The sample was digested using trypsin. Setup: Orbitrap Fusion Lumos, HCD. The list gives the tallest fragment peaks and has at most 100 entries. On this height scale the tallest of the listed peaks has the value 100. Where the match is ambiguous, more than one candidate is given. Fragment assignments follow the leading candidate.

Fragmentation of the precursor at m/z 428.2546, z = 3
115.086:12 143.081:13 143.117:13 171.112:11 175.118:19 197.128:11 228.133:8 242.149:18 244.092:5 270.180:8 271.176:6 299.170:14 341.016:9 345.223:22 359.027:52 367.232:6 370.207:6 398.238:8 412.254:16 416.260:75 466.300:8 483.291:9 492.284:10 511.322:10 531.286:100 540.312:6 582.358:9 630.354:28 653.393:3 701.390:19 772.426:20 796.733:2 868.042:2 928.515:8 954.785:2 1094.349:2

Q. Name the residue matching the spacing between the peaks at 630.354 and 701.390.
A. Gap of 71.036 observed, consistent with residue mass 71.037 for alanine (A).

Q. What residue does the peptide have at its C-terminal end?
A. It is arginine (R).

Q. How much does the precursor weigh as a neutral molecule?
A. Subtract 1.00728 from the m/z and multiply the result by 3: 1281.742 Da.

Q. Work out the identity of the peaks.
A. 175.118 y1 | 345.223 y3 | 416.260 y4 | 531.286 y5 | 630.354 y6 | 701.390 y7 | 772.426 y8 | 928.515 y10 | 143.081 b2 | 242.149 b3 | 412.254 b5 | 511.322 b6 | 582.358 b7 | 653.393 b8 | 271.176 y2-NH3 | 115.086 a2 | 143.117 internal AV-CO | 171.112 internal AV | 228.133 internal GVA | 244.092 internal DAG | 270.180 internal VIG | 299.170 internal GVAA

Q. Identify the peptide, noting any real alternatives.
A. AAVIGVAAVDAGLR (prob. 0.99)